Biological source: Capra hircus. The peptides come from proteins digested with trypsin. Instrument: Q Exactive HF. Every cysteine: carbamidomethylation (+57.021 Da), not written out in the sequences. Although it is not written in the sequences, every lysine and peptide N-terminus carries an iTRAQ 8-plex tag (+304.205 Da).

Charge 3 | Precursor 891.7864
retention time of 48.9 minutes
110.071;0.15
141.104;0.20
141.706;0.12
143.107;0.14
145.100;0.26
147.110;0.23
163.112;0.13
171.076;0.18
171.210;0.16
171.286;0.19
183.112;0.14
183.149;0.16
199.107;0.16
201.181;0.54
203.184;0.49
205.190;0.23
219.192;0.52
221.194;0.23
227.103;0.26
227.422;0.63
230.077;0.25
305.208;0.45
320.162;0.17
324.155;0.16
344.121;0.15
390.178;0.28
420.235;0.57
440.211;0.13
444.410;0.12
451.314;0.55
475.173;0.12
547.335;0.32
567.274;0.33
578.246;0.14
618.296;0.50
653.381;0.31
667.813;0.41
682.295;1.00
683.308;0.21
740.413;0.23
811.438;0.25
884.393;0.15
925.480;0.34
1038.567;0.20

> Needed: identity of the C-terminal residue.
Lysine, i.e. K.

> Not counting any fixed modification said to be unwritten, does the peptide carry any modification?
Yes, the peptide has deamidation on N1 and oxidation on M2.

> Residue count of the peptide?
19 residues in total.

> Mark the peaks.
intact tag: 305.208
b1: 420.235
int(DPLN): 440.211
y1: 451.314
b2: 567.274
b3-CH4SO: 618.296
b3: 682.295
y5: 811.438
y6: 925.480
y7: 1038.567

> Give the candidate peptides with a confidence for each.
N[Deamidated]M[Oxidation]DPLNDNVTSLLNASSDK
Probability correct: 99%

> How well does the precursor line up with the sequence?
Taking 891.7881 as the calculated m/z, the error equals -1.9 ppm.